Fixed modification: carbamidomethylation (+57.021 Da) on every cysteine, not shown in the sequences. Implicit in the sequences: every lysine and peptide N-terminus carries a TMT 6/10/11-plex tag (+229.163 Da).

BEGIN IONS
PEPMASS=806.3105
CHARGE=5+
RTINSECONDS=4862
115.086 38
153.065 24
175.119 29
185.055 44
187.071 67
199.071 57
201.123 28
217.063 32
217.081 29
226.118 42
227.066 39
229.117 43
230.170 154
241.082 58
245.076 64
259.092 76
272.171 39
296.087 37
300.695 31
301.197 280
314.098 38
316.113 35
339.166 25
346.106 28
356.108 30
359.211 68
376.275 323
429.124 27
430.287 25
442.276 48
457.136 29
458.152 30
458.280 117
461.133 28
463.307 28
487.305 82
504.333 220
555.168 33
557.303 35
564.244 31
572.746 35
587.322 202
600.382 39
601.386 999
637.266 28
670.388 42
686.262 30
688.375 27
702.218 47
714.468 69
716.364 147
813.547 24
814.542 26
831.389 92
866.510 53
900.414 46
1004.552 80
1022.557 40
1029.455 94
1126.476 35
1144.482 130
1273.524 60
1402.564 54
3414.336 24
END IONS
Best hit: EVEEDS[+79.9663]EDEEM[+15.9949]S[+79.9663]EDEEDDS[+79.9663]SGEEVVIPQK
Estimated confidence: long shot
Competing matches: EVEEDS[+79.9663]EDEEM[+15.9949]S[+79.9663]EDEEDDSS[+79.9663]GEEVVIPQK, long shot; EVEEDS[+79.9663]EDEEM[+15.9949]SEDEEDDS[+79.9663]S[+79.9663]GEEVVIPQK, long shot
The doubt is over which residue is modified.
Protein match: Nucleolin (NCL, P19338)
Fragment ions (top candidate): 376.275: y1; 504.333: y2; 601.386: y3; 301.197: y3 2+; 714.468: y4; 359.211: b1; 458.280: b2; 587.322: b3; 716.364: b4; 831.389: b5; 487.305: y2-NH3; 900.414: b6-H3PO4; 1029.455: b7-H3PO4; 1144.482: b8-H3PO4; 1273.524: b9-H3PO4; 1402.564: b10-H3PO4; 430.287: a2; 187.071: int(GE); 201.123: int(VE-CO); 217.081: int(ED-CO); 226.118: int(PQ); 227.066: int(ED-H2O); 229.117: int(VE); 241.082: int(EE-H2O); 245.076: int(ED); 259.092: int(EE); 316.113: int(GEE); 230.170: tag ion

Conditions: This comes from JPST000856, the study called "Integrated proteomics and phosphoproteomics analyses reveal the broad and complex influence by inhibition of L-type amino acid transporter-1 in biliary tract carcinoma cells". Species sampled: Homo sapiens. Cleaved with trypsin. The instrument used was Q Exactive.